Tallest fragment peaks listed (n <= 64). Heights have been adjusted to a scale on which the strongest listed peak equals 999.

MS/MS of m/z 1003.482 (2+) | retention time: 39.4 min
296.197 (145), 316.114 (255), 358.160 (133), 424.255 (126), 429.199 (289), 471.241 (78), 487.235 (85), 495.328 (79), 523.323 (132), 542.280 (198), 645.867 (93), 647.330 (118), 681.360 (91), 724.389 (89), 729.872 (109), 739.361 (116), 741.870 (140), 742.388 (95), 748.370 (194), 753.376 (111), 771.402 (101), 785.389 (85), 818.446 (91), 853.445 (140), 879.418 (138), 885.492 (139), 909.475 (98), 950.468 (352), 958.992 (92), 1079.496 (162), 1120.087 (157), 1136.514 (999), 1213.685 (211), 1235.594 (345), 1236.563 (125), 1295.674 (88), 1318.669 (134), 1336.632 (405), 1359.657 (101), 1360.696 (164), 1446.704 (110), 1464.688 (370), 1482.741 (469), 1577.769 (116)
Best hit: ADELLQTVGEAMTSAWQR
Reliability: 99%
Formula: C85H136N24O30S | Bonds covered: 12 of 17 | Protein match: Response regulator/chemotaxis protein CheW (MXAN_6032, Q1CZK6) | Position in protein: 107-124 | Protein's organism: Myxococcus xanthus
Fragment matches:
mz,ion
316.114,b(3)
358.160,int. DEL
429.199,b(4)
542.280,b(5)
647.330,y(5)
748.370,y(6)
753.376,b(7)-H2O
771.402,b(7)
853.445,b(8)-NH3
879.418,y(7)
909.475,b(9)-H2O
950.468,y(8)
1079.496,y(9)
1136.514,y(10)
1235.594,y(11)
1336.632,y(12)
1359.657,b(13)
1446.704,b(14)
1464.688,y(13)
1577.769,y(14)

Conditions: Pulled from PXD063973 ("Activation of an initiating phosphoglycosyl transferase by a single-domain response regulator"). The specimen is from Myxococcus xanthus DK 1622. Sample details: strain: DK1622 background; material: cells. The digesting enzyme was trypsin. Peptides were fragmented with HCD and the spectra were recorded on Orbitrap Exploris 480.